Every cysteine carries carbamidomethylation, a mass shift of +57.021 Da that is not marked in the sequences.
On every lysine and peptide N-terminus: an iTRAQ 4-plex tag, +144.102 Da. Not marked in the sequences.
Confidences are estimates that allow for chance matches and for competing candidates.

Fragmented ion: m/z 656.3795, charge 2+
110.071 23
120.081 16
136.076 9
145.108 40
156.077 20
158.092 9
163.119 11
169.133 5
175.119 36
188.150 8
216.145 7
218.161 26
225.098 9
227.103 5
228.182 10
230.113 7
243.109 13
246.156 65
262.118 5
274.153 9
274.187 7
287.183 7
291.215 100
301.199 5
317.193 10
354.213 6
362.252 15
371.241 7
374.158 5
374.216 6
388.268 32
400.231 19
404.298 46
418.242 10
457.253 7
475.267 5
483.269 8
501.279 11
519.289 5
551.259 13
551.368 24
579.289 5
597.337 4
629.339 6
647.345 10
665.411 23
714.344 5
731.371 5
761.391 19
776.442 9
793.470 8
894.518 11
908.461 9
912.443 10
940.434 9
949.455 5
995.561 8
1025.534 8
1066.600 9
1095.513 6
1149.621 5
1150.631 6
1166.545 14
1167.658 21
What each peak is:
y1 +K	291.215
y2 +L	404.298
y3 +F	551.368
y4 +N	665.411
y5 +Q	793.470
y6 +T	894.518
y7 +T	995.561
y8 +A	1066.600
b1 +T	246.156
b2 +A	317.193
b3 +T	418.242
b4 +T	519.289
b5 +Q	647.345
b6 +N	761.391
b7 +F	908.461
y1-NH3	274.187
y5-NH3	776.442
b3-H2O	400.231
b4-H2O	501.279
b5-H2O	629.339
a1	218.161
internal-TQ	230.113
internal-QN	243.109
internal-NF	262.118
imm. F	120.081
intact tag	145.108
ID: TATTQNFLK
Certainty: 99%
PTMs: only the fixed ones
Error: +0.5 ppm
Matched intensity: 58%
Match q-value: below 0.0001
Protein: Dynein, axonemal, heavy chain 10 (Dnah10, D3YYQ8)
Location: 2582-2590
Protein's organism: Mus musculus
Measured neutral mass: 1310.744 Da
Stretches of unproven order: none

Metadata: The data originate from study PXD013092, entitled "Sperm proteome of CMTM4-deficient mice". Biological source: Mus musculus. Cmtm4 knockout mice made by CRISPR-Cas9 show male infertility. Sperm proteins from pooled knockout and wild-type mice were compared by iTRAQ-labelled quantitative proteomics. The sample: material: sperm; itraq mix: Cmtm4 knockout and wild type. Proteolysis: trypsin. The instrument was Q Exactive.